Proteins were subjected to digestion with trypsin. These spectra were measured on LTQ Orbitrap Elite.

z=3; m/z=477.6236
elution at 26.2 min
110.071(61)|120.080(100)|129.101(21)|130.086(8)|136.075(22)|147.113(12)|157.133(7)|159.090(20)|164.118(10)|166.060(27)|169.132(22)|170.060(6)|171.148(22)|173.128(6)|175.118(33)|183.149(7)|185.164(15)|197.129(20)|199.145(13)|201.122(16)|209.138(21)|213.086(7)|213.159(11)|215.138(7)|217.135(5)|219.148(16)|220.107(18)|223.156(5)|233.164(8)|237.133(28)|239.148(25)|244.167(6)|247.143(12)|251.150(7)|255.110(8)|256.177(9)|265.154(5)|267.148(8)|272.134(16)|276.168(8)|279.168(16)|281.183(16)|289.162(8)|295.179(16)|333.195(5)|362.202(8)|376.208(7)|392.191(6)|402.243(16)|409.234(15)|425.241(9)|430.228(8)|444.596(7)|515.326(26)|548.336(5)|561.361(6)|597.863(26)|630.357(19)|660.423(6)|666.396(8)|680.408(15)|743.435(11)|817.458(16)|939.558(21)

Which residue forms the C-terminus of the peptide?
R = arginine.

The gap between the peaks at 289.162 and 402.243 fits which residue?
Measured gap 113.081 versus residue mass 113.084: a match to leucine or isoleucine (L/I).

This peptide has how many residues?
Number of residues: 12.

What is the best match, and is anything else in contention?
#1 VHVRPVLDLINR, 99%

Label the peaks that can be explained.
H immonium 110.071
y1 175.118
b2 237.133
y4 515.326
y10++ 597.863
y8 939.558
a2 209.138
y5 630.357
y3 402.243
b5++ 295.179
y2-NH3 272.134
y6 743.435
y11++ 666.396
y2 289.162
y11+++ 444.596
y9++ 548.336